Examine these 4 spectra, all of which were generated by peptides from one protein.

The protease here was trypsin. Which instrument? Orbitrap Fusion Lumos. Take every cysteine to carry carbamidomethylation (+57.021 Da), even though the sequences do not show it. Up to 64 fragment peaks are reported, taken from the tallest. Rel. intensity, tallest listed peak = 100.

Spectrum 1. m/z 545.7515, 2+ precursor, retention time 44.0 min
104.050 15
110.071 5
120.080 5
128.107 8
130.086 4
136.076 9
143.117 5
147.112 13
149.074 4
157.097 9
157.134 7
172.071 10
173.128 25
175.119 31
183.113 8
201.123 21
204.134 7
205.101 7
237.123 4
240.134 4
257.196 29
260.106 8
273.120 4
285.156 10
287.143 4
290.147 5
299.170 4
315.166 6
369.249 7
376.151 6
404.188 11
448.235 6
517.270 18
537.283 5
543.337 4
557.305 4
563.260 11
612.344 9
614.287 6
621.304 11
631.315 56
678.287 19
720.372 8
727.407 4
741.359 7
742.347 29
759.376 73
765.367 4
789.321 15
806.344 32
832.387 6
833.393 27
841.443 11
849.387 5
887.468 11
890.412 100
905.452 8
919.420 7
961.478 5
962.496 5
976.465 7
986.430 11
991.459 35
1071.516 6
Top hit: NGLQDDCLR (very strong, 99%)
Fragment ions:
| m/z | ion |
|---|---|
| 175.119 | y1 |
| 448.235 | y3 |
| 563.260 | y4 |
| 678.287 | y5 |
| 806.344 | y6 |
| 172.071 | b2 |
| 285.156 | b3 |
| 789.321 | y6-17 |
Probably co-isolated: VTMQNLNDR [z=2] - b2 201.123, y2 290.147, y3 404.188, y4 517.270, y5 631.315, y6 759.376, y7 890.412, y8 991.459

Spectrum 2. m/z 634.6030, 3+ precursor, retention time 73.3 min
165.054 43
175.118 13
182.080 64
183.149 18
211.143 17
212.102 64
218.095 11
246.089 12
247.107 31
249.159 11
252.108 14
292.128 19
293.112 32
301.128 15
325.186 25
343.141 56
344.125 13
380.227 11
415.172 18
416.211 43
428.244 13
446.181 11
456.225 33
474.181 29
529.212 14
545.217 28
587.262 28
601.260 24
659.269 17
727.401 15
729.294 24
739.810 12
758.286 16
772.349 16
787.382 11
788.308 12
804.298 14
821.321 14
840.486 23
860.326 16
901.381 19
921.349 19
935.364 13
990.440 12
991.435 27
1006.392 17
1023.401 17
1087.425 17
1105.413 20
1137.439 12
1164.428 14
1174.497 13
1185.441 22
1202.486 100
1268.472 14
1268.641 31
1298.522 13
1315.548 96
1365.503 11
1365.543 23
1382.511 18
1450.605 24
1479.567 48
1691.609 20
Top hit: IPNMMANEYHNYNQY (very strong, 99%)
Fragment ions:
| m/z | ion |
|---|---|
| 182.080 | y1 |
| 211.143 | b2 |
| 325.186 | b3 |
| 456.225 | b4 |
| 587.262 | b5 |
| 772.349 | b7 |
| 901.381 | b8 |
| 601.260 | b10(2+) |
| 1315.548 | b11 |
| 739.810 | b12(2+) |
| 292.128 | y2-18 |
| 293.112 | y2-17 |
| 821.321 | y6-17 |
| 1298.522 | b11-17 |
| 183.149 | a2 |
| 343.141 | int(PNM) |
| 415.172 | int(YHN) |
| 474.181 | int(PNMM) |
| 529.212 | int(HNYN) |
| 545.217 | int(PNMMA) |

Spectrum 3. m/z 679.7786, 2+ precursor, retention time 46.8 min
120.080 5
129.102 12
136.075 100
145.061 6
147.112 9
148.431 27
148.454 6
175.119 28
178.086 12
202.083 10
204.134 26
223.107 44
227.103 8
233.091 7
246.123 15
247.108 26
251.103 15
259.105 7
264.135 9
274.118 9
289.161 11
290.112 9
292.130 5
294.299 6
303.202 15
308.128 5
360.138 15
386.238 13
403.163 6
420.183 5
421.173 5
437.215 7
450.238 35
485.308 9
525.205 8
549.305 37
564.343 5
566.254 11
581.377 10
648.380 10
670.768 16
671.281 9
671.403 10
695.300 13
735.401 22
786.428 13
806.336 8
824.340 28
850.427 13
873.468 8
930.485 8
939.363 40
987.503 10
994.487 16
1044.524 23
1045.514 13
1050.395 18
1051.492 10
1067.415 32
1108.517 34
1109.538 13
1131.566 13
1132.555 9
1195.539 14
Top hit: QYQDEEEFDR (very strong, 99%)
Fragment ions:
| m/z | ion |
|---|---|
| 175.119 | y1 |
| 437.215 | y3 |
| 566.254 | y4 |
| 695.300 | y5 |
| 824.340 | y6 |
| 939.363 | y7 |
| 1067.415 | y8 |
| 292.130 | b2 |
| 420.183 | b3 |
| 806.336 | y6-18 |
| 1050.395 | y8-17 |
| 525.205 | y8-18(2+) |
| 274.118 | b2-18 |
| 403.163 | b3-17 |
| 264.135 | a2 |
| 670.768 | parent-18(2+) |
| 120.080 | imm(F) |
| 136.075 | imm(Y) |
Probably co-isolated: YSGGGSDSVVM[+15.9949]VGK [z=2] - y1 147.112, y2 204.134, b2 251.103, y3 303.202, y4 450.238, y5 549.305, y7 735.401, y8 850.427, y10 994.487

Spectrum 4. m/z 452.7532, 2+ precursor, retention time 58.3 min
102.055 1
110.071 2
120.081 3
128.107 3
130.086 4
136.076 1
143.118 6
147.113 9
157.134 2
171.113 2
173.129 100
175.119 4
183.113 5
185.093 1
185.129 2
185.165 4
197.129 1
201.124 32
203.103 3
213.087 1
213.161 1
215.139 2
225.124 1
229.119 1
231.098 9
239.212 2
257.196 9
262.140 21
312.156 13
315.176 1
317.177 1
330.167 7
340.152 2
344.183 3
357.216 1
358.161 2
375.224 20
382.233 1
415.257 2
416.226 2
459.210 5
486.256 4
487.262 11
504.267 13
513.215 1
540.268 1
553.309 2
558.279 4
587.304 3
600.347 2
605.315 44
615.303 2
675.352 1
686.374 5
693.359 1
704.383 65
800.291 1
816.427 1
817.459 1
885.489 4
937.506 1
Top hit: SLVTELDK (very strong, 99%)
Fragment ions:
| m/z | ion |
|---|---|
| 147.113 | y1 |
| 262.140 | y2 |
| 375.224 | y3 |
| 504.267 | y4 |
| 605.315 | y5 |
| 704.383 | y6 |
| 201.124 | b2 |
| 130.086 | y1-17 |
| 357.216 | y3-18 |
| 486.256 | y4-18 |
| 587.304 | y5-18 |
| 686.374 | y6-18 |
| 344.183 | y6-17(2+) |
| 183.113 | b2-18 |
| 173.129 | a2 |
| 185.165 | int(LV-28) |
| 203.103 | int(TE-28) |
| 213.087 | int(TE-18) |
| 213.161 | int(LV) |
| 229.119 | int(LD) |
| 231.098 | int(TE) |
| 312.156 | int(VTE-18) |
| 330.167 | int(VTE) |
| 340.152 | int(ELD-18) |
| 358.161 | int(ELD) |
| 459.210 | int(TELD) |
| 102.055 | imm(E) |

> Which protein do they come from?
Uncharacterized protein (g.18630, A0A1B6FTU5, Cuerna arida).

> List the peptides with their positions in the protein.
SLVTELDK (25-32), QYQDEEEFDR (97-106), NGLQDDCLR (137-145), IPNMMANEYHNYNQY (173-187).

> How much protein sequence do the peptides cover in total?
They cover 22% of the protein, 42 of its 187 residues.